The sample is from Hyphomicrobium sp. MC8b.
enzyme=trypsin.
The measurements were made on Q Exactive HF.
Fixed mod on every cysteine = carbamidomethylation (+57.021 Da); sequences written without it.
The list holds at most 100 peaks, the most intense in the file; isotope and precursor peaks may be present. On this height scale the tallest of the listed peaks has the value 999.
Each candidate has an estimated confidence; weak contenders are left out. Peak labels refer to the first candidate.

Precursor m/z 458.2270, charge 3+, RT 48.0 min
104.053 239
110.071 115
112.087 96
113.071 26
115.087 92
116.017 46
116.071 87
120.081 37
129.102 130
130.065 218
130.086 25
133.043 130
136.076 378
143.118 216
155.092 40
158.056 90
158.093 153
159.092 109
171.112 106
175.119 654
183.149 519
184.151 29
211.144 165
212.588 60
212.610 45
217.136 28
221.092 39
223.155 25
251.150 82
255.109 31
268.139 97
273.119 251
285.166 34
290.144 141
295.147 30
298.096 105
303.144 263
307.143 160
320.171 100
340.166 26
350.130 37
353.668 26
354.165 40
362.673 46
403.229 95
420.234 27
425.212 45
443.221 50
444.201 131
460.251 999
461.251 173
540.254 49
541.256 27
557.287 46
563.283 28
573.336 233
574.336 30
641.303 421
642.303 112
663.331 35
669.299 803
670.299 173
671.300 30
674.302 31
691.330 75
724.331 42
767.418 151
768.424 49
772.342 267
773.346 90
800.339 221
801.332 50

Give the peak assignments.
175.12 is y1 +R; 290.14 is y2 +D; 403.23 is y3 +L; 460.25 is y4 +G; 573.34 is y5 +I; 320.17 is b2 +YR; 540.25 is b4 +YG; 669.30 is b5 +E; 800.34 is b6 +M; 158.09 is y1-NH3; 273.12 is y2-NH3; 443.22 is y4-NH3; 303.14 is b2-NH3; 641.30 is a5; 772.34 is a6; 143.12 is int IG-CO; 171.11 is int IG; 221.09 is int YG; 104.05 is imm(M); 112.09 is imm(R-NH3); 136.08 is imm(Y); 461.25 is y4 13C; 541.26 is b4 13C; 574.34 is y5 13C; 642.30 is a5 13C; 670.30 is b5 13C; 671.30 is b5 13C2; 773.35 is a6 13C

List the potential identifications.
YRYGEMIGLDR [99%]

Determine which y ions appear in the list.
y1, y2, y3, y4 and y5.